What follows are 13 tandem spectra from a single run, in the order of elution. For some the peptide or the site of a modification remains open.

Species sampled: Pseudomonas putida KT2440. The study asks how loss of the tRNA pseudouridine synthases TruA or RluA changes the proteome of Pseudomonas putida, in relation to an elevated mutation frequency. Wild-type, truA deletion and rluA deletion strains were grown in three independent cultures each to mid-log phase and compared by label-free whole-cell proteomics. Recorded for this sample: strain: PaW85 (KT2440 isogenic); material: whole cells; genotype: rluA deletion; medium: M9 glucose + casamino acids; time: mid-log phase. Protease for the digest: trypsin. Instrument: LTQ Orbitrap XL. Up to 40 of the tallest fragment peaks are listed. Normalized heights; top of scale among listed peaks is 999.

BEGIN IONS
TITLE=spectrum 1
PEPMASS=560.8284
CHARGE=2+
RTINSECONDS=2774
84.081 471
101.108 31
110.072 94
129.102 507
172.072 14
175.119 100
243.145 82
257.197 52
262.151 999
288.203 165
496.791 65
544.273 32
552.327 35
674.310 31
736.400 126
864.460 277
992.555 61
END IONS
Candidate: KKQTFAELR
Reliability: firm
Alternative assignments: n/a
Modifications: none; Matched intensity: 41%; From protein: ATP-binding protein (PP_3988, Q88FU4)
Fragment ions: 175.119 -> y1; 288.203 -> y2; 736.400 -> y6; 864.460 -> y7; 992.555 -> y8; 257.197 -> b2; 101.108 -> a1; 84.081 -> imm. K-NH3

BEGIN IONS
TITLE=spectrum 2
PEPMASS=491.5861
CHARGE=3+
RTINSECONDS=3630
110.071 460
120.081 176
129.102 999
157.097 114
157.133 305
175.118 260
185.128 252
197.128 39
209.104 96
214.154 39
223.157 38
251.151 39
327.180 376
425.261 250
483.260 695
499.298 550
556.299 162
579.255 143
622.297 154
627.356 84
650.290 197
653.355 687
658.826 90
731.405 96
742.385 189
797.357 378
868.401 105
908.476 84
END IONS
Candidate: GVEAHAGPTPMHLR
Reliability: firm
Alternative assignments: n/a
Modifications: none; Matched intensity: 54%
Fragment ions: 175.118 -> y1; 425.261 -> y3; 556.299 -> y4; 653.355 -> y5; 327.180 -> y5++; 908.476 -> y8; 658.826 -> y12++; 157.097 -> b2; 622.297 -> b7; 129.102 -> a2; 209.104 -> AH internal; 223.157 -> HL-CO internal; 251.151 -> HL internal; 110.071 -> imm. H

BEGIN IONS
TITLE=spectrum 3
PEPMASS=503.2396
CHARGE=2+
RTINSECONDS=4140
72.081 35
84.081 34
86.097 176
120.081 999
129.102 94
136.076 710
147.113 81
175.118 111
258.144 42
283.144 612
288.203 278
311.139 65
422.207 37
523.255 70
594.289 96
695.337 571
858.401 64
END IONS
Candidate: FYTATSGMK
Reliability: firm
Alternative assignments: n/a
Modifications: none; Matched intensity: 84%; From protein: Protein HflC (hflC, Q88DD6)
Fragment ions: 147.113 -> y1; 422.207 -> y4; 523.255 -> y5; 594.289 -> y6; 695.337 -> y7; 858.401 -> y8; 311.139 -> b2; 129.102 -> y1-H2O; 283.144 -> a2; 84.081 -> imm. K-NH3; 120.081 -> imm. F; 136.076 -> imm. Y

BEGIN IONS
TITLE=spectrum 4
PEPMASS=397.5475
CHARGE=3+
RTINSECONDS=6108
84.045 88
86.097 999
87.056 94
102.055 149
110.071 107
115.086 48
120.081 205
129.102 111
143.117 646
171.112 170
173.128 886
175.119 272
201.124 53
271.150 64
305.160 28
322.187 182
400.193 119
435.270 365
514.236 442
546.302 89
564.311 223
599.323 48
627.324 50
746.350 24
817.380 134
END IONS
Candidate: RNENLEIFR
Reliability: firm
Alternative assignments: n/a
Modifications: none; Matched intensity: 61%; From protein: 3-phosphoshikimate 1-carboxyvinyltransferase (aroA, Q88M05)
Fragment ions: 175.119 -> y1; 322.187 -> y2; 435.270 -> y3; 564.311 -> y4; 271.150 -> b2; 400.193 -> b3; 514.236 -> b4; 627.324 -> b5; 305.160 -> y2-NH3; 546.302 -> y4-H2O; 599.323 -> a5; 84.045 -> imm. E-H2O; 86.097 -> imm. L/I; 87.056 -> imm. N; 102.055 -> imm. E; 120.081 -> imm. F

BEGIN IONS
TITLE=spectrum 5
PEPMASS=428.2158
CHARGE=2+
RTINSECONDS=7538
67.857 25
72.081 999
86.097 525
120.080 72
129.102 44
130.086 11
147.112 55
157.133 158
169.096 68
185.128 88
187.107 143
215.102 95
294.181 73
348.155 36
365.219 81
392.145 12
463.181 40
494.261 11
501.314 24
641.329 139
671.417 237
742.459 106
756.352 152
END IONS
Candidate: VDFEAFK
Reliability: good
Alternative assignments: n/a
Modifications: none; Matched intensity: 61%; From protein: Phosphoribosylformylglycinamidine synthase (purL, Q88P16)
Fragment ions: 147.112 -> y1; 294.181 -> y2; 365.219 -> y3; 494.261 -> y4; 641.329 -> y5; 756.352 -> y6; 215.102 -> b2; 129.102 -> y1-H2O; 130.086 -> y1-NH3; 187.107 -> a2; 348.155 -> FEA internal; 392.145 -> DFE internal; 463.181 -> DFEA internal; 72.081 -> imm. V; 120.080 -> imm. F

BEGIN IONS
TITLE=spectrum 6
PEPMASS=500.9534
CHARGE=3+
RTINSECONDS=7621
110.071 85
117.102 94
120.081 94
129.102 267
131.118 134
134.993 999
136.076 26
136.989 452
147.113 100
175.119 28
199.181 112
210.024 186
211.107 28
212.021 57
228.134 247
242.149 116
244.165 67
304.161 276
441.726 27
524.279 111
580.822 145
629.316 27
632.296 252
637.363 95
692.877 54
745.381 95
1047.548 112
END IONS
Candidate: VQIISDKLC(+57.02)LSPK
Reliability: good
Alternative assignments: n/a
Modifications: carbamidomethylation on C9; Matched intensity: 29%; From protein: Response regulator GacA (uvrY, Q88FJ6)
Fragment ions: 147.113 -> y1; 244.165 -> y2; 1047.548 -> y9; 524.279 -> y9++; 580.822 -> y10++; 637.363 -> y11++; 228.134 -> b2; 129.102 -> y1-H2O; 692.877 -> y12-NH3++; 211.107 -> b2-NH3

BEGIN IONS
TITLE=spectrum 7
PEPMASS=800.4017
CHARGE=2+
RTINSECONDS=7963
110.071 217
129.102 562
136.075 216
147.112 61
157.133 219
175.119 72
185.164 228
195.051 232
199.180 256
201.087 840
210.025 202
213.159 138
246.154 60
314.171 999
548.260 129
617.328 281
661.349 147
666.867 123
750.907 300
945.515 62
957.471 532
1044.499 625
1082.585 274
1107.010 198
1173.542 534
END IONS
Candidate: AELIESPDQPEMLK
Reliability: firm
Alternative assignments: n/a
Modifications: none; Matched intensity: 59%; From protein: Sulfatase N-terminal domain-containing protein (PP_1838, Q88LT9)
Fragment ions: 147.112 -> y1; 617.328 -> y5; 957.471 -> y8; 1044.499 -> y9; 1173.542 -> y10; 201.087 -> b2; 314.171 -> b3; 129.102 -> y1-H2O

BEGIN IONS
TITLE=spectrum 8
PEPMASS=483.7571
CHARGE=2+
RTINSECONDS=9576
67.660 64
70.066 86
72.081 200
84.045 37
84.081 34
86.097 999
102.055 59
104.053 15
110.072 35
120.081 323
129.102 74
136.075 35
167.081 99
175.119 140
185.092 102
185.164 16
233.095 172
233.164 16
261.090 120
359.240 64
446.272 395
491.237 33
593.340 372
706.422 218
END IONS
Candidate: EMLFSALR
Reliability: firm
Alternative assignments: n/a
Modifications: none; Matched intensity: 79%; From protein: AMP nucleosidase (PP_3662, Q88GQ6)
Fragment ions: 175.119 -> y1; 359.240 -> y3; 446.272 -> y4; 593.340 -> y5; 706.422 -> y6; 261.090 -> b2; 102.055 -> a1; 233.095 -> a2; 84.045 -> imm. E-H2O; 86.097 -> imm. L/I; 104.053 -> imm. M; 120.081 -> imm. F

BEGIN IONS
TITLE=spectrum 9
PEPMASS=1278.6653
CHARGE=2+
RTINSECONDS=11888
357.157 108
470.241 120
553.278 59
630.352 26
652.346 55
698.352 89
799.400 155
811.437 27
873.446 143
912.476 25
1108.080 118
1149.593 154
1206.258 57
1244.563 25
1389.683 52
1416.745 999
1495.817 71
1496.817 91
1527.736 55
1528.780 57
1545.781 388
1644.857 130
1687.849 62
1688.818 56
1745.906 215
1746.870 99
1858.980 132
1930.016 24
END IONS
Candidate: VLEPGMALTVEPGIYIGADNQAVAK
Reliability: good
Alternative assignments: n/a
Modifications: none; Matched intensity: 81%; From protein: Xaa-Pro aminopeptidase (pepP, Q88CI1)
Fragment ions: 630.352 -> y6; 873.446 -> y9; 1149.593 -> y11; 1416.745 -> y14; 1545.781 -> y15; 1644.857 -> y16; 1745.906 -> y17; 1858.980 -> y18; 1930.016 -> y19; 1108.080 -> y22++; 698.352 -> b7; 811.437 -> b8; 912.476 -> b9; 799.400 -> y8-NH3; 1528.780 -> y15-NH3; 357.157 -> PGMA internal; 470.241 -> PGMAL internal

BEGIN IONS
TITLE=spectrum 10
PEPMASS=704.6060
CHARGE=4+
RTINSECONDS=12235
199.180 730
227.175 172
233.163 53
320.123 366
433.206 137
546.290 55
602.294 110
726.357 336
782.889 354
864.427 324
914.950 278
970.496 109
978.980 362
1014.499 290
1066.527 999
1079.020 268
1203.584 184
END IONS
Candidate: IIGDFIEAGATYITFHPEATQHIDR
Reliability: good
Alternative assignments: n/a
Modifications: none; Matched intensity: 97%; From protein: Ribulose-phosphate 3-epimerase (rpe, Q88QS3)
Fragment ions: 1066.527 -> y9; 1203.584 -> y10; 602.294 -> y10++; 726.357 -> y12++; 782.889 -> y13++; 864.427 -> y14++; 914.950 -> y15++; 978.980 -> y17++; 1014.499 -> y18++; 1079.020 -> y19++; 227.175 -> b2; 546.290 -> b5; 199.180 -> a2; 320.123 -> GDF internal; 433.206 -> IGDF internal

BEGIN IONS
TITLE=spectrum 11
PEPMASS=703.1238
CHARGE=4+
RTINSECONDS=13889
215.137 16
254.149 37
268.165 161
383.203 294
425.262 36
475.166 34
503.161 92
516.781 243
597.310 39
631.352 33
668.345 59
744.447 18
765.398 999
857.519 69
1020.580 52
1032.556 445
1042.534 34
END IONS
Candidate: ALSDDEIKAVSTYLASLPAVPAGDLHR
Reliability: tentative
Alternative assignments: n/a
Fragment ions: 425.262 -> y3; 597.310 -> y5; 668.345 -> y6; 765.398 -> y7; 383.203 -> y7++; 1032.556 -> y10; 516.781 -> y10++; 1042.534 -> b10; 254.149 -> b3-H2O; 268.165 -> PAV internal

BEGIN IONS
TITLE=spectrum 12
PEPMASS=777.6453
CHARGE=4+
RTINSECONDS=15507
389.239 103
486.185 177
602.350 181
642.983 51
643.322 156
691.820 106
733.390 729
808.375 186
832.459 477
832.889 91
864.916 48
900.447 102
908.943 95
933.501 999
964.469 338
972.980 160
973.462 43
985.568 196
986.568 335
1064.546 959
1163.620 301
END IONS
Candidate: QASTDVGQFHKFNTAIAQVMTVMNVLEK
Reliability: good
Alternative assignments: n/a
Modifications: none; Matched intensity: 81%; From protein: Leucine--tRNA ligase (leuS, Q88DN1)
Fragment ions: 389.239 -> y3; 602.350 -> y5; 733.390 -> y6; 832.459 -> y7; 933.501 -> y8; 1064.546 -> y9; 1163.620 -> y10; 908.943 -> b17++; 972.980 -> b18++; 486.185 -> b5-NH3; 808.375 -> b15-NH3++; 864.916 -> b16-NH3++; 964.469 -> b18-NH3++

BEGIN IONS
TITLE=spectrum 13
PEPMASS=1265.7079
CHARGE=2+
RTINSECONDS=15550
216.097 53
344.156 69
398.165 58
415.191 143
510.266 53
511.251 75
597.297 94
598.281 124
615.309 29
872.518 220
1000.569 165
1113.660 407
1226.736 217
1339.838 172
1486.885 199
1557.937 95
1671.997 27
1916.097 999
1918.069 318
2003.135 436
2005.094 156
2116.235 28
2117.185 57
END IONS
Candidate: NTGAALSPFNAFLILQGLETLALR
Reliability: firm
Alternative assignments: n/a
Modifications: none; Matched intensity: 87%; From protein: O-acetylhomoserine (Thiol)-lyase (PP_2528, Q88JW9)
Fragment ions: 872.518 -> y8; 1000.569 -> y9; 1113.660 -> y10; 1226.736 -> y11; 1339.838 -> y12; 1486.885 -> y13; 1557.937 -> y14; 1671.997 -> y15; 1916.097 -> y17; 2003.135 -> y18; 2116.235 -> y19; 216.097 -> b2; 344.156 -> b4; 415.191 -> b5; 615.309 -> b7; 398.165 -> b5-NH3; 510.266 -> b6-H2O; 511.251 -> b6-NH3; 597.297 -> b7-H2O; 598.281 -> b7-NH3